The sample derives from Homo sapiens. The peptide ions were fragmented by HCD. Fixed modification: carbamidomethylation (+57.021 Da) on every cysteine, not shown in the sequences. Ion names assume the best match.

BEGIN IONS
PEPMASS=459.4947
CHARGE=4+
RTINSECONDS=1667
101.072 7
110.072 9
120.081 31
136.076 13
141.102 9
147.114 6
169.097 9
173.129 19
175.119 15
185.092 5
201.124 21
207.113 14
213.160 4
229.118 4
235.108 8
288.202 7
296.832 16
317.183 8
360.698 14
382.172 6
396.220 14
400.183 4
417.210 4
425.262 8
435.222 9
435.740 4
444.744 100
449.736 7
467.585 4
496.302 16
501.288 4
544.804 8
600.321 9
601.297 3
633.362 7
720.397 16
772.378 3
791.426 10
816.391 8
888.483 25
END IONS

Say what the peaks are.
175.119,y1 +R
288.202,y2 +L
425.262,y3 +H
496.302,y4 +A
633.362,y5 +H
317.183,y5++
720.397,y6 +S
360.698,y6++
791.426,y7 +A
396.220,y7++
888.483,y8 +P
444.744,y8++
296.832,y8+++
501.288,y9++ +L
544.804,y10++ +S
467.585,y13+++ +PSQ
201.124,b2 +LS
435.222,b4 +FS
435.740,y8-H2O++
600.321,y11-NH3++
417.210,b4-H2O
601.297,b6-H2O
816.391,b8-H2O
173.129,a2
141.102,int. PA-CO
169.097,int. PA
185.092,int. SP
207.113,int. SF-CO
235.108,int. SF
400.183,int. SPSQ
101.072,immonium Q
110.072,immonium H
120.081,immonium F

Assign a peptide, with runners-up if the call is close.
LSFSPSQSLPASHAHLR - very high